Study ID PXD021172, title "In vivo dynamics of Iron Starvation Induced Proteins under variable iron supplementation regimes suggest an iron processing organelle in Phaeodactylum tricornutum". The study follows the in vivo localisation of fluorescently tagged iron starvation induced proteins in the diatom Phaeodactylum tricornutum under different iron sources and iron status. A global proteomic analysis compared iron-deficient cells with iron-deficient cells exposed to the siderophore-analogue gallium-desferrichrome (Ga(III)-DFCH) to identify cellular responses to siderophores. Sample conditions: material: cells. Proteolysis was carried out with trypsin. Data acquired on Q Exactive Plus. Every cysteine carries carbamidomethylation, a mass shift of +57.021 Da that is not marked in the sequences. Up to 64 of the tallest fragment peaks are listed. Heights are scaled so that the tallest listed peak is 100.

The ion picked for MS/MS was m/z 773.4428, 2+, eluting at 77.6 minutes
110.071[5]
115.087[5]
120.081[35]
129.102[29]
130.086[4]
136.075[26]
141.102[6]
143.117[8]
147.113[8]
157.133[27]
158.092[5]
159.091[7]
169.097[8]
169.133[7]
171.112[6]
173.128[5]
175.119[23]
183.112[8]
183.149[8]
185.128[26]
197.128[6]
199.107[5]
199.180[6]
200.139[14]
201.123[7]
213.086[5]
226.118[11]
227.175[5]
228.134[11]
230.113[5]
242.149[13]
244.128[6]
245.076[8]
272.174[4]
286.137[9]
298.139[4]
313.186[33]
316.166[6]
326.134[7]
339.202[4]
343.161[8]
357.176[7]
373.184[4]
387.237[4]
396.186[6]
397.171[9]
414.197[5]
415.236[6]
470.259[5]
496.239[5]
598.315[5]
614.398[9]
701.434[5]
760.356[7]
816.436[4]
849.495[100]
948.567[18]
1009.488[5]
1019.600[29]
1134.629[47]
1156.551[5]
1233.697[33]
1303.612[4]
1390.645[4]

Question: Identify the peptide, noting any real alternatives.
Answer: ALQVDAVPAFVLFR (near certain)

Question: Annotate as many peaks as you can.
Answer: y7 = 849.495 | y10 = 1134.629 | Imm-F = 120.081 | b3 = 313.186 | y11 = 1233.697 | y9 = 1019.600 | a2 = 157.133 | b2 = 185.128 | y1 = 175.119 | y8 = 948.567 | int QV-CO = 200.139 | int LQ = 242.149 | int QV = 228.134 | int VDA = 286.137 | int AV-CO = 143.117 | int PA = 169.097 | int QVD = 343.161 | int VP-CO = 169.133 | int PAF = 316.166 | int AV = 171.112 | int VP = 197.128 | int VPAF = 415.236 | int PA-CO = 141.102 | int QVDA = 414.197 | b6 = 598.315 | y1-NH3 = 158.092 | int AVPA = 339.202

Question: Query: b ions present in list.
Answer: b2, b3 and b6.

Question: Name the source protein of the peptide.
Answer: Thioredoxin domain-containing protein (PHATRDRAFT_49153, B7G9N6), residues 671 to 684.